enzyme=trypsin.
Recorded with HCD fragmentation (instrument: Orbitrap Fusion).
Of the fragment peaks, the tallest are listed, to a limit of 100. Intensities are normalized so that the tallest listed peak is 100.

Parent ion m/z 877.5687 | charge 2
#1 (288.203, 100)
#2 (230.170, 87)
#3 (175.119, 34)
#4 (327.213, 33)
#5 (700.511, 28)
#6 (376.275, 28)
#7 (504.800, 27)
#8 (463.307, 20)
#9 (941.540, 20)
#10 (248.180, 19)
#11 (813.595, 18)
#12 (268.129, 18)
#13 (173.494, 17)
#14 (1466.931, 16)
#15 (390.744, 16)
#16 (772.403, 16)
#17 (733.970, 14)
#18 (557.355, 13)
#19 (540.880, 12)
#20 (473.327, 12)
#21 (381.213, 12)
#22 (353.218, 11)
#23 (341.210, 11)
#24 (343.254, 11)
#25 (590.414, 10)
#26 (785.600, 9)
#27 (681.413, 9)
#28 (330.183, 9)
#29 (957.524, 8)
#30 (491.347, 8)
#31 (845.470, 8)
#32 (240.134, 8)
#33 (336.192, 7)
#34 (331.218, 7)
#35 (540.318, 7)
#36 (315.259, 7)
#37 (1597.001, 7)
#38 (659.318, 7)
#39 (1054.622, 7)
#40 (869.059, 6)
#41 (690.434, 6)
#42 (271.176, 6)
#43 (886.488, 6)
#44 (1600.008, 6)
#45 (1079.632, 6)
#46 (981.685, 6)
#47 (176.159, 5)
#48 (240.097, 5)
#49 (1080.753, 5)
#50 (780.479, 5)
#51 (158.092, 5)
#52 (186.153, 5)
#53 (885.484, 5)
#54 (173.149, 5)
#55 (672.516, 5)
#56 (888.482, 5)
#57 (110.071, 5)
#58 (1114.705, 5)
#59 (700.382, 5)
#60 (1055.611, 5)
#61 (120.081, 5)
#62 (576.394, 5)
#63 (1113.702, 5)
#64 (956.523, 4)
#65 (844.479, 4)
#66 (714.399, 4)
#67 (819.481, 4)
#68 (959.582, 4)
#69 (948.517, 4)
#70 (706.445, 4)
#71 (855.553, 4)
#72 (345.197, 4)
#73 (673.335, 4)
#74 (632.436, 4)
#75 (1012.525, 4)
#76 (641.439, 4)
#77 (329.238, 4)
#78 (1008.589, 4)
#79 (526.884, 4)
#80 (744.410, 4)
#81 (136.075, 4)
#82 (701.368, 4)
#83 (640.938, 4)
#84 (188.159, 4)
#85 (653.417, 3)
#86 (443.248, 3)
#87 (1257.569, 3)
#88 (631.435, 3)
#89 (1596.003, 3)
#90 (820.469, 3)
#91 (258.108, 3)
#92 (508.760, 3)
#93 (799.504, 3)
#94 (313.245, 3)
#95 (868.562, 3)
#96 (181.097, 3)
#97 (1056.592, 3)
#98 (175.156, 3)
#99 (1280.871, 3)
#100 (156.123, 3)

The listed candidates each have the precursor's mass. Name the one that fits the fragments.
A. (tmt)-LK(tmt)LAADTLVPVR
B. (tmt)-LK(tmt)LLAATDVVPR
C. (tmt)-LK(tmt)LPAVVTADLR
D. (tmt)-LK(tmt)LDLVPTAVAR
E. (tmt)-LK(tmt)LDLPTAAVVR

(tmt)-LK(tmt)LPAVVTADLR, labeled C. Number of matched b and y ions: 7 for A, 7 for B, 16 for C, 7 for D and 7 for E.

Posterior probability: 99%
Assignments: y2 288.203, tag ion 230.170, y1 175.119, b2 700.511, y9 941.540, b3 813.595, b10 1466.931, b10^2 733.970, b6^2 540.880, b1 343.254, b7^2 590.414, a3 785.600, a1 315.259, y10 1054.622, p-NH3^2 869.059, y2-NH3 271.176, b5 981.685, b6 1080.753, y1-NH3 158.092, a2 672.516, y11^2 706.445, b8^2 iso1 641.439, b8^2 640.938, p-H2O^2 868.562, b8 1280.871